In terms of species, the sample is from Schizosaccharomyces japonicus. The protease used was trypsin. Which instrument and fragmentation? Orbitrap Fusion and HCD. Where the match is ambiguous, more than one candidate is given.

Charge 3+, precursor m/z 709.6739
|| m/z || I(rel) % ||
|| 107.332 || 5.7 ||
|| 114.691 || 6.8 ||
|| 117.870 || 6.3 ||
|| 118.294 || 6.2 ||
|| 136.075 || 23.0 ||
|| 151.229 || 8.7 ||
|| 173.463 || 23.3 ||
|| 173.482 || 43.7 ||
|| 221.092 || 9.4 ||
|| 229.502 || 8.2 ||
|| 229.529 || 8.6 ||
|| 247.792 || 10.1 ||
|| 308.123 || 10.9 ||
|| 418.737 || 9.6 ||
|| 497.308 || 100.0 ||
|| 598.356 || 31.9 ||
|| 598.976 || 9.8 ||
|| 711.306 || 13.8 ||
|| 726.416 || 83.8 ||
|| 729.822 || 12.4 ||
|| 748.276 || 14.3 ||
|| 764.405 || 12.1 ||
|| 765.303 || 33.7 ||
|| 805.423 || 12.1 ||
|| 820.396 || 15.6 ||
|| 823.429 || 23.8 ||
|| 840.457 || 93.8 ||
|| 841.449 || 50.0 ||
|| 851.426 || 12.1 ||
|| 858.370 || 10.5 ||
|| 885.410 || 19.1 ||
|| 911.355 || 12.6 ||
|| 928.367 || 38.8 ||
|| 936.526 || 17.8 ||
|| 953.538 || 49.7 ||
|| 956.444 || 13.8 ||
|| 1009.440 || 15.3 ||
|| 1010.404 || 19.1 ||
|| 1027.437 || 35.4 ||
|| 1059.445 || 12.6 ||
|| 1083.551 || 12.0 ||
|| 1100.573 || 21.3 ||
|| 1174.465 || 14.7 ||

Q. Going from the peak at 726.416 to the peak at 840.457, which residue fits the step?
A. They sit 114.041 apart, and that matches asparagine (N) (residue mass 114.043).

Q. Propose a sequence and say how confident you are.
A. YGSVENDYVM[+15.9949]LNGATPGPVK
Confidence in the match: 99%

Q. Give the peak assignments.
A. 497.31 y5 | 840.46 y9 | 726.42 y8 | 953.54 y10 | 928.37 b8 | 1027.44 b9 | 765.30 b7 | 598.36 y6 | 823.43 y9-NH3 | 136.08 immonium Y | 1100.57 y11 | 1010.40 b9-NH3 | 1174.47 b10 | 748.28 b7-NH3 | 1083.55 y11-NH3 | 308.12 b3 | 221.09 b2

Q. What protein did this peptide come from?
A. SP-L1 (rpl302, B6K0Q3), residues 510 to 529; the same sequence is also encoded elsewhere (other genes: 1).

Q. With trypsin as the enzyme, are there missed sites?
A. Count: 0.